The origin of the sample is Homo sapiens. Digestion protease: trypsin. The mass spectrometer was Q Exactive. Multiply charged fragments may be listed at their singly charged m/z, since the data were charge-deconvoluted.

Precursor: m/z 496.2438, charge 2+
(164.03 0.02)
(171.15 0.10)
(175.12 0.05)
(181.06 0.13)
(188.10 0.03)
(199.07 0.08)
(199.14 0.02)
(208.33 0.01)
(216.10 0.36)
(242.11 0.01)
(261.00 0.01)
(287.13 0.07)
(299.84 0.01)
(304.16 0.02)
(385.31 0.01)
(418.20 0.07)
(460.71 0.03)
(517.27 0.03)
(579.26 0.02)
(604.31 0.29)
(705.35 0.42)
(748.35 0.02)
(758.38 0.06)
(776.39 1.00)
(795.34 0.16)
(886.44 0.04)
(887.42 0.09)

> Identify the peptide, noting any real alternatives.
SQATSVNER
Certainty: near certain, 99%

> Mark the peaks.
- y_1, 175.12
- y_2, 304.16
- y_3, 418.20
- y_4, 517.27
- y_5, 604.31
- y_6, 705.35
- y_7, 776.39
- b_2, 216.10
- b_3, 287.13
- y_7-H2O, 758.38
- y_8-H2O, 886.44
- y_8-NH3, 887.42
- b_2-NH3, 199.07
- a_2, 188.10

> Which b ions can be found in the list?
b2 and b3.

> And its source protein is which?
Propionyl-CoA carboxylase beta chain, mitochondrial (PCCB, P05166), residues 30 to 38.

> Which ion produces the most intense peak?
The ion observed at m/z 776.39 is y_7. It represents the last 7 residues (ATSVNER), charge 1+.

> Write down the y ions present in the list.
y1, y2, y3, y4, y5, y6 and y7.